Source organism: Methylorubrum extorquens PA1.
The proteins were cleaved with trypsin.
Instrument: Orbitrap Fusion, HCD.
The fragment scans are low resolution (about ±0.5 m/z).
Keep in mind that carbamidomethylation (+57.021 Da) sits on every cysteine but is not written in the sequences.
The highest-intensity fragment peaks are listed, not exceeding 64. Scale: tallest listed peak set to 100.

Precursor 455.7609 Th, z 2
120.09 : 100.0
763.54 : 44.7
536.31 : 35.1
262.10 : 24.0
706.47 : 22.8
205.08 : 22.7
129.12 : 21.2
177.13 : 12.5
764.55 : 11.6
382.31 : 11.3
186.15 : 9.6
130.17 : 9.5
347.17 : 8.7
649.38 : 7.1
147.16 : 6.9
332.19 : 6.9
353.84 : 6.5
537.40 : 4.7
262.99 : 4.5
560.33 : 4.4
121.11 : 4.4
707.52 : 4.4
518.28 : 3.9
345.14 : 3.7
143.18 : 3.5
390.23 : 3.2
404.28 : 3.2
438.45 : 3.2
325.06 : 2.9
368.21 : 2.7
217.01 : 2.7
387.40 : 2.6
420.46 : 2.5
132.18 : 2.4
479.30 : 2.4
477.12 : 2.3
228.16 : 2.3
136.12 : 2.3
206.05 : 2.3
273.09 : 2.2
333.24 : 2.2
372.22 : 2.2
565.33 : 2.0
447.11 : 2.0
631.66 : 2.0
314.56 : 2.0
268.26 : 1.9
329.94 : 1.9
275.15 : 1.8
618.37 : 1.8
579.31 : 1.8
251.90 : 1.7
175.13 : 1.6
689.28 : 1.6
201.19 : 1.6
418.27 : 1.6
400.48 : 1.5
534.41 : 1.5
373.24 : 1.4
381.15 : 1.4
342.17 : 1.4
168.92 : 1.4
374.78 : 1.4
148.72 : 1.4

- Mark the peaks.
  y1 +K (147.16); y3 +GK (332.19); y4 +F (479.30); y5 +G (536.31); y6 +L (649.38); y7 +G (706.47); y7++ (353.84); y8 +G (763.54); y8++ (382.31); b2 +FG (205.08); b3 +G (262.10); b6 +LGF (579.31); y1-H2O (129.12); y5-H2O (518.28); a2 (177.13); a4 (347.17); y5 isotope (537.40); y7 isotope (707.52); y8 isotope (764.55)

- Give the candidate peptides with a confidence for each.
  FGGLGFGKK (confidence 99%)